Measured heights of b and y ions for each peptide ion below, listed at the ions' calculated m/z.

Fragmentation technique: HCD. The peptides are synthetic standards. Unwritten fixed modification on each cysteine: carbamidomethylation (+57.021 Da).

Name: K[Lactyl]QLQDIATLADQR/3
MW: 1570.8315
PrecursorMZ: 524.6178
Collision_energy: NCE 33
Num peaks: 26
175.12 13 y1
245.12 1 y4++
285.67 2 b4++
301.67 2 y5++
303.18 100 y2
329.18 34 b2
343.18 5 b5++
352.19 1 y6++
399.72 3 b6++
418.20 16 y3
435.24 2 b7++
442.27 24 b3
485.76 2 b8++
489.24 66 y4
570.32 13 b4
602.33 31 y5
622.34 2 y11++
685.35 71 b5
686.36 23 y12++
703.37 52 y6
774.41 35 y7
798.44 12 b6
869.47 8 b7
887.49 1 y8
970.52 1 b8
1002.52 1 y9

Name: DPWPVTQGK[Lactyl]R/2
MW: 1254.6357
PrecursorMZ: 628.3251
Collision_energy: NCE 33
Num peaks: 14
175.12 16 y1
213.09 18 b2
375.24 1 y2
399.17 10 b3
429.25 8 y7++
432.26 3 y3
496.22 2 b4
522.29 4 y8++
560.32 5 y4
661.36 16 y5
760.43 8 y6
824.39 2 b7
857.48 100 y7
1043.56 10 y8

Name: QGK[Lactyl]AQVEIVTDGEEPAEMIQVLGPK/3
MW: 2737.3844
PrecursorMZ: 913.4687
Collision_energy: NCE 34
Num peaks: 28
147.11 15 y1
186.09 4 b2
244.17 20 y2
301.19 58 y3
342.69 3 b6++
386.20 20 b3
407.21 7 b7++
414.27 32 y4
457.24 22 b4
463.75 5 b8++
513.34 22 y5
585.30 16 b5
591.83 25 y11++
641.40 32 y6
684.37 17 b6
754.48 26 y7
813.41 44 b7
885.52 34 y8
926.49 36 b8
1014.57 27 y9
1025.56 15 b9
1085.60 26 y10
1182.66 100 y11
1298.66 3 b12
1311.70 12 y12
1497.76 5 y14
1556.74 5 b14
1713.84 5 y16

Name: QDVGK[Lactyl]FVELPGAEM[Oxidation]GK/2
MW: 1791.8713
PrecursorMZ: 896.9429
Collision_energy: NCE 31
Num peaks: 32
147.11 16 y1
204.13 9 y2
244.09 41 b2
343.16 30 b3
351.17 14 y3
400.18 36 b4
474.23 6 y9++
480.21 17 y4
488.24 1 b8++
523.76 1 y10++
551.25 8 y5
593.31 1 b10++
597.30 1 y11++
600.30 14 b5
608.27 12 y6
657.34 3 b12++
697.36 3 y12++
705.32 100 y7
747.37 10 b6
775.40 3 y14++
795.38 1 b14++
818.41 28 y8
846.44 10 b7
947.45 29 y9
975.48 5 b8
1046.52 21 y10
1185.61 1 b10
1193.59 19 y11
1313.67 1 b12
1393.70 2 y12
1450.72 7 y13
1589.75 1 b14

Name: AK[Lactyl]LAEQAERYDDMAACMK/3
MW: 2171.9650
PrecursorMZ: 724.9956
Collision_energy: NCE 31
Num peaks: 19
147.11 24 y1
272.16 100 b2
278.15 15 y2
290.63 1 y5++
385.24 24 b3
456.28 3 b4
535.29 1 b9++
580.26 1 y5
695.28 1 y11++
711.30 1 y6
713.38 1 b6
731.84 1 b12++
784.42 2 b7
794.83 2 y13++
797.36 1 b13++
859.35 1 y14++
951.41 1 y16++
1232.63 1 b10
1347.65 1 b11

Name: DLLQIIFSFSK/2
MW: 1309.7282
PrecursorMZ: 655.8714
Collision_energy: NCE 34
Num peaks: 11
147.11 38 y1
229.12 100 b2
234.14 12 y2
342.20 56 b3
381.21 10 y3
468.25 24 y4
470.26 7 b4
615.31 28 y5
728.40 28 y6
841.48 26 y7
969.54 14 y8

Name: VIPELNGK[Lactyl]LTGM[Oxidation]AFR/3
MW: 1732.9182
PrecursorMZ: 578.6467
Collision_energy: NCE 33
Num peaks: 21
175.12 28 y1
213.16 40 b2
270.63 2 y4++
299.14 4 y5++
322.19 11 y2
349.67 11 y6++
393.22 23 y3
406.21 4 y7++
506.27 4 y8++
540.26 12 y4
597.28 66 y5
698.33 100 y6
723.40 2 b7
761.39 22 y13++
811.41 58 y7
923.52 4 b8
1011.53 6 y8
1068.55 18 y9
1182.59 19 y10
1295.68 11 y11
1424.72 5 y12

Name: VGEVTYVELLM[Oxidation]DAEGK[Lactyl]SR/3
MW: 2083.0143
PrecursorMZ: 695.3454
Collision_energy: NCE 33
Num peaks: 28
157.10 19 b2
175.12 14 y1
260.15 1 y4++
262.15 22 y2
286.14 57 b3
360.19 1 y6++
385.21 11 b4
462.27 8 y3
486.26 5 b5
491.22 7 y8++
519.29 91 y4
547.76 6 y9++
604.30 4 y10++
648.33 93 y5
649.32 38 b6
718.36 1 y12++
719.37 63 y6
748.39 10 b7
834.40 100 y7
877.43 21 b8
981.43 57 y8
990.51 16 b9
1094.51 19 y9
1103.60 3 b10
1207.60 8 y10
1336.64 10 y11
1435.71 3 y12
1436.70 3 b13

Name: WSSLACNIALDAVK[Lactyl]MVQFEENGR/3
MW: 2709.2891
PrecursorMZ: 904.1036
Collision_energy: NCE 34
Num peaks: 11
175.12 65 y1
232.14 20 y2
346.18 32 y3
475.23 47 y4
604.27 39 y5
751.34 96 y6
879.40 80 y7
978.46 89 y8
1109.50 100 y9
1309.62 63 y10
1408.69 18 y11

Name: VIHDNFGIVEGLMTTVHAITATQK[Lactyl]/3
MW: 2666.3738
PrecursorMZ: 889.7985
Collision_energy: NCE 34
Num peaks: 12
110.07 90 y1++
213.16 9 b2
350.22 62 b3
392.19 7 b7++
465.25 26 b4
498.27 9 b9++
579.29 20 b5
726.36 23 b6
783.38 100 b7
896.46 77 b8
995.53 65 b9
1672.86 18 y15

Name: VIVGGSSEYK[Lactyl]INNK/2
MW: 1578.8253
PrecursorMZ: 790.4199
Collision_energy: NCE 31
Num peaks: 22
147.11 20 y1
213.16 100 b2
261.16 14 y2
312.23 9 b3
369.25 4 b4
375.20 41 y3
426.27 2 b5
488.28 22 y4
534.27 2 y8++
634.81 1 y11++
684.34 4 y12++
688.40 23 y5
740.89 1 y13++
851.46 19 y6
892.44 2 b9
980.50 11 y7
1067.54 10 y8
1154.57 5 y9
1211.59 9 y10
1268.61 46 y11
1367.68 30 y12
1480.76 1 y13

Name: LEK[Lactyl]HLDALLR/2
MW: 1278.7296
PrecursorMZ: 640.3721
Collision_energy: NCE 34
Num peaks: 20
175.12 48 y1
243.13 14 b2
288.20 12 y2
401.29 7 y3
419.25 47 y7++
443.25 26 b3
472.32 51 y4
519.31 62 y8++
553.32 4 b9++
580.31 12 b4
583.83 11 y9++
587.35 62 y5
693.39 6 b5
700.44 98 y6
808.42 7 b6
837.49 100 y7
879.46 10 b7
992.54 8 b8
1037.61 34 y8
1166.65 5 y9

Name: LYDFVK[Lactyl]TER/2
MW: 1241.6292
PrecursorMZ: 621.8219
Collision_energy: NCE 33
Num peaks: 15
175.12 27 y1
277.15 8 b2
304.16 2 y2
392.18 15 b3
405.21 8 y3
426.23 2 y6++
483.75 3 y7++
534.77 6 b8++
539.25 1 b4
565.28 2 y8++
605.33 25 y4
704.39 22 y5
851.46 35 y6
966.49 100 y7
1129.55 22 y8

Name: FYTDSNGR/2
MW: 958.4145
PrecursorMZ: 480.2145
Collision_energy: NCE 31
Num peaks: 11
175.12 6 y1
232.14 2 y2
274.62 1 y5++
311.14 10 b2
346.18 3 y3
406.68 2 y7++
412.19 2 b3
433.22 30 y4
548.24 22 y5
649.29 100 y6
812.35 19 y7